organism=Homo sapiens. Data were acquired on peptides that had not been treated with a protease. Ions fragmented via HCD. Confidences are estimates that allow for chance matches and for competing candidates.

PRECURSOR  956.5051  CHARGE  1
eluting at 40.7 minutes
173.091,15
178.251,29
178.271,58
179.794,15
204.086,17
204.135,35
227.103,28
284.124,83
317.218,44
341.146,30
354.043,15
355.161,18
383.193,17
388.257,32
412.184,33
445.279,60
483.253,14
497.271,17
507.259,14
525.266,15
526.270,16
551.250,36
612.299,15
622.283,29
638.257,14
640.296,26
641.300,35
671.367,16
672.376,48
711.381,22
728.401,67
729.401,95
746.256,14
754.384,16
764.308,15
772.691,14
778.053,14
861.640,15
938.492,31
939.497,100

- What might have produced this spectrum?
  * EVGPEGALGK - 99%

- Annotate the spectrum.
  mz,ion
284.124,internal GPE
728.401,y8
445.279,y5
317.218,y3
551.250,b6-H2O
204.135,y2
388.257,y4
938.492,parent-H2O
341.146,internal GPEG
622.283,b7-H2O
227.103,internal PE
640.296,b7
355.161,internal PEGA
383.193,b4
612.299,a7
525.266,internal PEGALG

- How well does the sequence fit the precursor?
  A theoretical m/z of 956.5047 puts the error at +0.4 ppm.

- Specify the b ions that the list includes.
  b4 and b7.

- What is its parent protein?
  RILP-like protein 2 (RILPL2, Q969X0), residues 22 to 31.